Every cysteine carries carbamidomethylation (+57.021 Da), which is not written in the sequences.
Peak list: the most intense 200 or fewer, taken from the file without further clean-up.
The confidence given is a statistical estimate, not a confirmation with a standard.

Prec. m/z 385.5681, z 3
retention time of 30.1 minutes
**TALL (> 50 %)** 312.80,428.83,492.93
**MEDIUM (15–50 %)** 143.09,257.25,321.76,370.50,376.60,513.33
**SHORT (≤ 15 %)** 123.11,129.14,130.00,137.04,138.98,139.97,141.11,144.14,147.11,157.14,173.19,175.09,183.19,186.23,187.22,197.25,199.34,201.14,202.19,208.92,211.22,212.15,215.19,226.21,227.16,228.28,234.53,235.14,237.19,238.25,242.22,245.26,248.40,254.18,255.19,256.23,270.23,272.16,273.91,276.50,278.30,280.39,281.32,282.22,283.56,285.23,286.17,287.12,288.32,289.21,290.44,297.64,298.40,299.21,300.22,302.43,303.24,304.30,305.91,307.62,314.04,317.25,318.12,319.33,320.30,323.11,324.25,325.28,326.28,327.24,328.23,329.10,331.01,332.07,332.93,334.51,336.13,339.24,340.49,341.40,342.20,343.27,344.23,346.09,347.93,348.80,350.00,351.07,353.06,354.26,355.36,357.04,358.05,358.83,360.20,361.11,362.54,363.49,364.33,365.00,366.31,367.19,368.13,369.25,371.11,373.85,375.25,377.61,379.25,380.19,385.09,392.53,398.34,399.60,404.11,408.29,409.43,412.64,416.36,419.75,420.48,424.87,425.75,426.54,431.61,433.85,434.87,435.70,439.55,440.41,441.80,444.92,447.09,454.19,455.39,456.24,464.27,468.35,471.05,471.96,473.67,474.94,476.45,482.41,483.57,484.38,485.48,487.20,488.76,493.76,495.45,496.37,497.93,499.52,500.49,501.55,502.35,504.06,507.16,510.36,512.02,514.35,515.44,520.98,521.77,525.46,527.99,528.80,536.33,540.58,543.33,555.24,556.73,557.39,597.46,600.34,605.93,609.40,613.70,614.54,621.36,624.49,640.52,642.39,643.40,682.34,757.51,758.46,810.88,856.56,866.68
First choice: (+42.01)-NENIKLLLR, 98%
Mass error: +0.5 ppm; Backbone bonds with an ion: 3 of 8; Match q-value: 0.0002; Order not fixed by the main ion series: N1-E2, N3-I4, K5-L8
Ion assignments:
| m/z | ion |
|---|---|
| 175.09 | y1 |
| 642.39 | y5 |
| 286.17 | b2 |
| 513.33 | b4 |
| 257.25 | b4++ |
| 129.14 | a1 |
| 643.40 | y5 13C |

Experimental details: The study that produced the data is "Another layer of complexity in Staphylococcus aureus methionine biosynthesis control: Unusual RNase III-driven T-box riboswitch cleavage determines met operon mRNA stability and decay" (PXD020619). Sample organism: Staphylococcus aureus subsp. aureus str. Newman. Experimental condition: strain: Newman; material: cells; medium: chemically defined medium without methionine; treatment: methionine addition after methionine deprivation; dose: 10 mM methionine; time: 60 min after methionine addition; method: Orbitrap Elite, label-free. Protease used: trypsin. Ions fragmented via CID. MS2 resolution: low (0.5 m/z tolerance).